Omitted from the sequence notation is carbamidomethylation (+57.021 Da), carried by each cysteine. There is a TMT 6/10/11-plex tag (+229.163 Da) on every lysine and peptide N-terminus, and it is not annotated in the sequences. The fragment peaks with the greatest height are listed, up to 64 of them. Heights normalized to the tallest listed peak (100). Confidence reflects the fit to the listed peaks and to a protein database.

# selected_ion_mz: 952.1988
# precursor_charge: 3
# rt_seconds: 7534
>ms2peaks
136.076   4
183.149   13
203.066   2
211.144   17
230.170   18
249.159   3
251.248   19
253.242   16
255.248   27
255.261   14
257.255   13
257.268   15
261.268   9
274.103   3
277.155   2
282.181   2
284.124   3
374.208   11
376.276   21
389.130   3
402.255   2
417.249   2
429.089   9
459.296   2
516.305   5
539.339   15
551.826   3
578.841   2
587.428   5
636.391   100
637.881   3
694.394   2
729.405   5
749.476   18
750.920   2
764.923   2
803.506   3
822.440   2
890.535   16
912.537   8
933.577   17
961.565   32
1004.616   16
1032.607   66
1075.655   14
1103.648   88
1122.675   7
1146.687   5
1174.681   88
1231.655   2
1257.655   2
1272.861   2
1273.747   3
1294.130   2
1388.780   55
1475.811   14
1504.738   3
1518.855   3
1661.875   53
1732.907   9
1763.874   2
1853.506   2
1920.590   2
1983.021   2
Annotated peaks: 636.391 y3+; 1103.648 b7+; 1174.681 b8+; 1032.607 b6+; 1388.780 b10+; 1661.875 b13+; 961.565 b5+; 376.276 y1+; 749.476 y4+; 230.170 cleaved tag; 933.577 a5+; 211.144 int(PL); 890.535 b4+; 1004.616 a6+; 539.339 y2+; 1075.655 a7+; 1475.811 b11+; 183.149 int(PL-CO); 374.208 int(PLY); 1732.907 b14+; 912.537 y5+; 1122.675 y7+; 587.428 b1+; 729.405 b11-H2O++; 1146.687 a8+; 136.076 Imm-Y; 803.506 b3+; 1273.747 b9+; 249.159 int(LY-CO); 274.103 int(DSA); 284.124 int(DAP); 389.130 int(DSAD); 402.255 b3++; 1231.655 b20-NH3++; 764.923 b12-H2O++; 277.155 int(LY); 822.440 b13-H2O++; 203.066 int(DS); 282.181 int(APL); 578.841 b8-H2O++
Top candidate: KSESAAAAVDSADAPLYLPYK
Match probability: 99%
Elemental formula: C121[13C]12H211N26[15N]3O39; Monoisotopic mass: 2853.5733 Da; Precursor error: +0.5 ppm; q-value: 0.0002; Precursor neutral mass: 2853.575 Da; Residues the ladder does not order: S2-E3, A12-D13, P15-L16

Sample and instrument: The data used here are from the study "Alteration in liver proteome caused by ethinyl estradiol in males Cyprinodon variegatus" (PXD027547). In terms of species, the sample is from Cyprinodon variegatus. Conditions of this sample: run type: fraction series; material: liver; sex: male; TMT mix: 5 ethinyl estradiol 100 ng/L pools and 5 solvent control (DMSO) pools; time: 7 days exposure. Peptides were produced with trypsin as the protease. Recorded on LTQ Orbitrap Elite.